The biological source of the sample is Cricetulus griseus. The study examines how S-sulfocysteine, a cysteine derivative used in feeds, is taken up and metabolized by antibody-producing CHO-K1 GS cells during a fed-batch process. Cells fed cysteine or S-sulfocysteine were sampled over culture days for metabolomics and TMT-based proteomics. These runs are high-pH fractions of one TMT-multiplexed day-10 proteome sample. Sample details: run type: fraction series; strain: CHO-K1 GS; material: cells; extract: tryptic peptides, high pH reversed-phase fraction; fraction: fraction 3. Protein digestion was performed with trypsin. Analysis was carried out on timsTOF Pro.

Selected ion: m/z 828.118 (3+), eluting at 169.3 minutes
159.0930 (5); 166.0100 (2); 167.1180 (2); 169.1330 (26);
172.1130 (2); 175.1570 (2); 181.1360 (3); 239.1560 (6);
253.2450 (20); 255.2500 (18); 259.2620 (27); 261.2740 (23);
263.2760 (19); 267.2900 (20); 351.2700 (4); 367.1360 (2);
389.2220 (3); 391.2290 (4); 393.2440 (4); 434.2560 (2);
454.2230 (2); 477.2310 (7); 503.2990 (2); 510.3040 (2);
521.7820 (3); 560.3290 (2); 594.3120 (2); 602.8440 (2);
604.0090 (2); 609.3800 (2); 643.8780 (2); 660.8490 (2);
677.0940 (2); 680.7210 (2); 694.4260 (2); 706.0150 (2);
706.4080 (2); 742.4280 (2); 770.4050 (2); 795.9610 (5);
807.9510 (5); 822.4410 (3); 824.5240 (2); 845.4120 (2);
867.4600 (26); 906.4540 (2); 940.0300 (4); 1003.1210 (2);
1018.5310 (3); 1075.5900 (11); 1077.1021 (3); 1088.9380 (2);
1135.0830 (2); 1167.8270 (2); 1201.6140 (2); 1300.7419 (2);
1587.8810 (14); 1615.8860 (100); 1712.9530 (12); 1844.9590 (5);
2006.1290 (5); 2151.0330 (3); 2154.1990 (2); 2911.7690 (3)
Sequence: [+304.2071]-EDSWTLFK[+304.2071]PPPVFPVD
Confidence: 0.55
Observed mass: 2481.332 Da
Ion assignments: {"1615.89": "b8", "867.46": "y8", "1712.95": "b9", "477.23": "y4", "159.09": "W immonium", "2006.13": "b12", "1077.10": "b13^2", "822.44": "parent-NH3^3", "1018.53": "b6-H2O", "770.41": "y7", "434.26": "b1"}